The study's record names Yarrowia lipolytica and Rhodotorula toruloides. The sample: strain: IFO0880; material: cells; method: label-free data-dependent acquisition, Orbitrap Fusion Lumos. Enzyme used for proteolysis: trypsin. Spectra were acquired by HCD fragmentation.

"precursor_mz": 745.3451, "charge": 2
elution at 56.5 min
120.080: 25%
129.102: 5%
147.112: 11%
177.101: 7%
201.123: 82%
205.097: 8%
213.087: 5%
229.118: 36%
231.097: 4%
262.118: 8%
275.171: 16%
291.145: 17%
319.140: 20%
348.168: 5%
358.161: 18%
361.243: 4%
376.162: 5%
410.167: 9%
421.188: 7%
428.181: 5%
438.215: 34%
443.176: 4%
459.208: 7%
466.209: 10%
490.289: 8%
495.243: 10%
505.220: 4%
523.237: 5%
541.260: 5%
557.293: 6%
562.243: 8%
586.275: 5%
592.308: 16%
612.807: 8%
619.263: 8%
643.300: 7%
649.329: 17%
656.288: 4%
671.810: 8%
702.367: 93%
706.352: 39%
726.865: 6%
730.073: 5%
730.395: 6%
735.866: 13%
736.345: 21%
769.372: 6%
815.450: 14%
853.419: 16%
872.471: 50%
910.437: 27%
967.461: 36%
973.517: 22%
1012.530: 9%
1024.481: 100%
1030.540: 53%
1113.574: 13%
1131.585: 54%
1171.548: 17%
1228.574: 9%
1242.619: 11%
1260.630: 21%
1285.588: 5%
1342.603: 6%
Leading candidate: FGGGFGGGFGGPGYGAK
ID confidence: 0.99
Formula: C70H92N18O19; Theoretical neutral mass: 1488.6786 Da; Precursor error: -2.0 ppm; Share of listed intensity explained: 52%; Neutral mass: 1488.676 Da; Peptide ends: one end was not made by the enzyme; Residues whose order the peaks leave open: P12-Y14, G15-A16
Fragment matches: 120.08 -> immonium F; 129.10 -> y1-H2O; 147.11 -> y1; 177.10 -> a2; 201.12 -> y2-NH3; 205.10 -> b2; 262.12 -> b3; 275.17 -> y3; 291.15 -> a4; 319.14 -> b4; 438.22 -> a5; 466.21 -> b5; 505.22 -> b6-H2O; 562.24 -> b7-H2O; 586.28 -> y13 2+; 592.31 -> y6; 619.26 -> b8-H2O; 643.30 -> y15 2+; 649.33 -> y7; 671.81 -> y16 2+; 706.35 -> y8; 736.35 -> p-H2O 2+; 853.42 -> y9; 910.44 -> y10; 967.46 -> y11; 1024.48 -> y12; 1171.55 -> y13; 1228.57 -> y14; 1285.59 -> y15; 1342.60 -> y16